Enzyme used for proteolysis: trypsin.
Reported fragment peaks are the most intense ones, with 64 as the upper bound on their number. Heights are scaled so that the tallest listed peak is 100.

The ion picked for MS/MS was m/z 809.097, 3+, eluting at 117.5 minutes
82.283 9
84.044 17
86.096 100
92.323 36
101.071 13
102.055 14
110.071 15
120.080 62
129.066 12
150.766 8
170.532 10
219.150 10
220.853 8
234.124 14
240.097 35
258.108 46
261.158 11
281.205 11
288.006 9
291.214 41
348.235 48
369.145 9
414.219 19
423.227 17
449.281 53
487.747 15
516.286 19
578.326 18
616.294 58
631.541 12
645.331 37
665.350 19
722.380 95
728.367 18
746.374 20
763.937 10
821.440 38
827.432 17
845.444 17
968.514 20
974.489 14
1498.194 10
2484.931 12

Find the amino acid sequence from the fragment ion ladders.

Precursor (3+) at m/z 809.097: neutral mass 2424.269 Da.

The y series is read from the C-terminus and starts from water plus a proton (19.018):
y1 291.214: +272.196 = K(+144.10)
y2 348.235: +57.021 = G
y3 449.281: +101.046 = T
y4 578.326: +129.045 = E
y5 665.350: +87.024 = S
y6 722.380: +57.030 = G
y7 821.440: +99.060 = V
y8 968.514: +147.074 = F
What is left from the last y ion to MH+: 1456.76 = unidentified residues

b series (read from the N-terminus; start 1.007, a proton):
b? 516.286: +515.279 = unidentified residues
b? 645.331: +129.045 = E
b? 746.374: +101.043 = T
b? 845.444: +99.070 = V
b? 974.489: +129.045 = E

b 974.489 plus y 968.514 differs from the neutral mass plus two protons by 483.28 = unidentified residues

That gives [515.279 Da]ETVE[483.28 Da]FVGSETGK[iTRAQ4plex]; these steps do not settle the rest.

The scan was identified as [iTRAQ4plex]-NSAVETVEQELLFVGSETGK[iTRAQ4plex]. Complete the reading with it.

Gap 515.279 -> [iTRAQ4plex]-NSAV (515.283)
Gap 483.28 -> QELL (483.269)
The peptide's calculated mass is 2424.263 Da.

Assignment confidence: firm
Peaks accounted for:
- y1, 291.214
- y2, 348.235
- y3, 449.281
- y4, 578.326
- y5, 665.350
- y6, 722.380
- y7, 821.440
- y8, 968.514
- b4, 516.286
- b5, 645.331
- b6, 746.374
- b7, 845.444
- b8, 974.489
- b6-H2O, 728.367
- b7-H2O, 827.432
- internal-EQ-H2O, 240.097
- internal-EQ, 258.108
- internal-LF, 261.158
- E-H2O immonium, 84.044
- L/I immonium, 86.096
- Q immonium, 101.071
- E immonium, 102.055
- F immonium, 120.080